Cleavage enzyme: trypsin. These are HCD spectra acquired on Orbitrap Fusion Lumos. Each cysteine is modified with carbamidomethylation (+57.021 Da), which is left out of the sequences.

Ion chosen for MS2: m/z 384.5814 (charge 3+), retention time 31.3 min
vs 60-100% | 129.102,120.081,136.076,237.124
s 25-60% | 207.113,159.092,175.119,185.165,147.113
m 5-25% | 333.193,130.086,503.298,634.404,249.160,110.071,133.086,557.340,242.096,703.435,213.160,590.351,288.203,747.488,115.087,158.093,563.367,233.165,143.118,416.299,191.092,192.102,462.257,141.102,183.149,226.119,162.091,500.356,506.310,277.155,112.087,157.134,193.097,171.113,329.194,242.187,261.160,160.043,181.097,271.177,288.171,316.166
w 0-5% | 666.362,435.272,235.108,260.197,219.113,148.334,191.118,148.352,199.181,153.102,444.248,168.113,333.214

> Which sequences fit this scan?
LKYLAFLRK, very high, 98%

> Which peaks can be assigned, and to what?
[(147.113, "y1"), (416.299, "y3"), (563.367, "y4"), (634.404, "y5"), (747.488, "y6"), (242.187, "b2"), (129.102, "y1-H2O"), (130.086, "y1-NH3"), (112.087, "R-NH3 immonium"), (120.081, "F immonium"), (136.076, "Y immonium")]

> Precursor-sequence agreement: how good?
The calculated value is m/z 384.5815, and the resulting error is -0.2 ppm.